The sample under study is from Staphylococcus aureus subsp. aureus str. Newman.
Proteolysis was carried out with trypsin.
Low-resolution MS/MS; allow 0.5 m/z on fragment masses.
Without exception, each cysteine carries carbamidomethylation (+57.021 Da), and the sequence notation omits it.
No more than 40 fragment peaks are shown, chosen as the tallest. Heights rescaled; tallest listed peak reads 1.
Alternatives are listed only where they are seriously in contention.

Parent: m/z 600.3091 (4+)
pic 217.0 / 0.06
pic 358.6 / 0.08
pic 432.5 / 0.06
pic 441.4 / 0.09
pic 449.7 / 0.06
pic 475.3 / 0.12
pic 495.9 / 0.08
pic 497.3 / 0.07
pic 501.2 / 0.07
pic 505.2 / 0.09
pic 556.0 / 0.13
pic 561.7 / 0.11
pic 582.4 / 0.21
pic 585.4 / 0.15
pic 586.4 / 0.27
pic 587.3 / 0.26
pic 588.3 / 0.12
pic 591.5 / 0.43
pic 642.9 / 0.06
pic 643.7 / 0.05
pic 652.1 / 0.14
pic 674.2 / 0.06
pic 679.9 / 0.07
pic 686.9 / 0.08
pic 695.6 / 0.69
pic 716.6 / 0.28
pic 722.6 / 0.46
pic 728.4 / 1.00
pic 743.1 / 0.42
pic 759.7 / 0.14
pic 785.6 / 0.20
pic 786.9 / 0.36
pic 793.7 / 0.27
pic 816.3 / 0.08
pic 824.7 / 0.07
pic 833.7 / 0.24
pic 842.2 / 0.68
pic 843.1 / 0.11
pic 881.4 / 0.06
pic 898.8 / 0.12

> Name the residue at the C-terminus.
Lysine, K.

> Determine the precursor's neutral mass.
It is 2397.207 Da, since (m/z − 1.00728) × 4 gives that value.

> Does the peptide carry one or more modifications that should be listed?
No, there is none to report.

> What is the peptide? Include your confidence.
* SEWHINNQSTKPFLIQQAEK 99%

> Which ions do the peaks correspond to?
b2 217.0, y6++ 358.6, b7++ 441.4, y4 475.3, b8++ 505.2, b14+++ 561.7, y5-H2O 585.4, y5-NH3 586.4, y11-H2O++ 642.9, y11++ 652.1, y12++ 695.6, y6 716.6, y18+++ 728.4, y13++ 759.7, b13++ 785.6, y14++ 816.3, b14++ 842.2, b7 881.4, b15++ 898.8